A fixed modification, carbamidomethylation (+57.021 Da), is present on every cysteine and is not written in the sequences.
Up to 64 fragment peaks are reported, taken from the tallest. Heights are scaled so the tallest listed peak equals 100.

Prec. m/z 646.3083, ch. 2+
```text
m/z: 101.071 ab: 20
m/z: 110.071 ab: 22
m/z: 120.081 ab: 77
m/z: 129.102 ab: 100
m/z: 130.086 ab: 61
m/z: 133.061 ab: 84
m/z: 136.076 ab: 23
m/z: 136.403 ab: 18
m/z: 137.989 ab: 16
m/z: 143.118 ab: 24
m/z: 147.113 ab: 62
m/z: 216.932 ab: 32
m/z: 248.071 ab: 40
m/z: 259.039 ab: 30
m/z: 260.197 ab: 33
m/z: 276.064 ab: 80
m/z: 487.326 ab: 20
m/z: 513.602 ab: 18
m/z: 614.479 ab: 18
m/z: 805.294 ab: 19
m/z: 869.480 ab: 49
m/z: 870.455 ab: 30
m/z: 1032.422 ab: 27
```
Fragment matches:
147.113 → y1
260.197 → y2
487.326 → y4
869.480 → y8
276.064 → b2
805.294 → b7
1032.422 → b9
129.102 → y1-H2O
130.086 → y1-NH3
248.071 → a2
101.071 → imm(Q)
110.071 → imm(H)
120.081 → imm(F)
Proposed peptide: DCFGSHTVQLK
Confidence in the match: very strong, 99%
Modifications: only the fixed ones; Chemical formula: C55H86N16O18S; Precursor error: -0.5 ppm; Intensity explained: 68%; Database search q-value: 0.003; From protein: 6-phosphogluconate dehydrogenase, decarboxylating (H312_03375, A0A059EW14); Species: Anncaliia algerae; Order not fixed by the main ion series: D1-C2, G4-T7, V8-Q9

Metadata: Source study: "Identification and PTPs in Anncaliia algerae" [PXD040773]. This one is from Anncaliia algerae. Experimental condition: material: purified polar tubes from germinated spores; extract: total extract: 2.5% SDS with 100 mM DTT. For digestion, trypsin was used. Fragmentation: HCD; instrument: Q Exactive HF.